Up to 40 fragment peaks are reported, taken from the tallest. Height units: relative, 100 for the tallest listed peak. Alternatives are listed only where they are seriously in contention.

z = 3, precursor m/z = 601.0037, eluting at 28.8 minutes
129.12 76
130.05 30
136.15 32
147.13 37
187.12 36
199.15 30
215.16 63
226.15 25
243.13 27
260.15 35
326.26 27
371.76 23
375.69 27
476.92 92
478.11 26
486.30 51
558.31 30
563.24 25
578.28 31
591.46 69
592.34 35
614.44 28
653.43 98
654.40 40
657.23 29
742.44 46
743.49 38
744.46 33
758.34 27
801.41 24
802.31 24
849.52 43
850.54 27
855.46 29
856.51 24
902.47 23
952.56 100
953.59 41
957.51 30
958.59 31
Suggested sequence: GAAPKDIPVPLSHSINGK
How sure: 99%
PTMs: none | Error: -0.1 ppm | Residues the ladder does not order: G1-A2, P4-I7, S12-G17
Ions assigned:
129.12 76 b2
130.05 30 ?
136.15 32 ?
147.13 37 y1
187.12 36 ?
199.15 30 ?
215.16 63 ?
226.15 25 ?
243.13 27 ?
260.15 35 ?
326.26 27 ?
371.76 23 y7²⁺
375.69 27 b8²⁺
476.92 92 y9²⁺
478.11 26 ?
486.30 51 ?
558.31 30 y16³⁺
563.24 25 ?
578.28 31 ?
591.46 69 ?
592.34 35 ?
614.44 28 ?
653.43 98 b7
654.40 40 b7 iso1
657.23 29 ?
742.44 46 y7
743.49 38 ?
744.46 33 ?
758.34 27 ?
801.41 24 y15²⁺
802.31 24 ?
849.52 43 b9
850.54 27 b9 iso1
855.46 29 y8
856.51 24 ?
902.47 23 ?
952.56 100 y9
953.59 41 y9 iso1
957.51 30 ?
958.59 31 ?

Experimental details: The sample material stems from Mus musculus. Enzyme: trypsin. Fragmentation was carried out by HCD, with Orbitrap Fusion as the instrument. Fragment m/z values are accurate only to about 0.5.